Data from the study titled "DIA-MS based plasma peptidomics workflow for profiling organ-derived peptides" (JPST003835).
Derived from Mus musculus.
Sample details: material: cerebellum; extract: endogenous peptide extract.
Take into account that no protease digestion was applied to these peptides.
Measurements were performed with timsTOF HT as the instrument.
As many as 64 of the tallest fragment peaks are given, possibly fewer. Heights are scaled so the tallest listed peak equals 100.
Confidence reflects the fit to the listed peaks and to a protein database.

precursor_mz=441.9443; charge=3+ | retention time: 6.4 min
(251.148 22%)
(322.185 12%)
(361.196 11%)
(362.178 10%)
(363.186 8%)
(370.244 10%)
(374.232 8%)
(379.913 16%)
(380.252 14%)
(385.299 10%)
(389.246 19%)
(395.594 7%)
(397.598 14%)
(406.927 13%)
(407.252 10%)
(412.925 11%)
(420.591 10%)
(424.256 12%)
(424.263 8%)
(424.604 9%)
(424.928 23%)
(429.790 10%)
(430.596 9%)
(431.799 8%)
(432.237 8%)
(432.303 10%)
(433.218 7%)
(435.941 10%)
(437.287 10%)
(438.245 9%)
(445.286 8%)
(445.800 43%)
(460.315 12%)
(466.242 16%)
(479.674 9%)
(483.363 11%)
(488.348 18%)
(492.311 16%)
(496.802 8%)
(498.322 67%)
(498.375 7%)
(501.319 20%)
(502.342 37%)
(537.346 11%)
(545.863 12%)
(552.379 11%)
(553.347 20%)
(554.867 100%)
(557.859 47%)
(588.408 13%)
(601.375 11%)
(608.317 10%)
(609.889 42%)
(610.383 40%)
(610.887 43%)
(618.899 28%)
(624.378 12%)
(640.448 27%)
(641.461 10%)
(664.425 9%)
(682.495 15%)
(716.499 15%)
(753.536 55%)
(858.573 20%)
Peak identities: 460.32 y4, 588.41 y5, 716.50 y6, 858.57 y8, 429.79 y8++, 498.32 y9++, 554.87 y10++, 370.24 y10+++, 618.90 y11++, 466.24 b4, 608.32 b6, 496.80 b9++, 553.35 b10++, 609.89 b11++, 545.86 y10-H2O++, 610.38 y11-NH3++, 601.38 b11-NH3++, 438.25 a4, 435.94 parent-H2O+++, 322.19 int LHA, 483.36 int KKLL, 498.38 int KKKL, 610.89 y11-NH3++ 13C
Proposed peptide: SQLHAAKKKLLS 99%
Modified residues: none
Explained intensity: 45%
Backbone bonds with an ion: 10 of 11
Order not fixed by the main ion series: none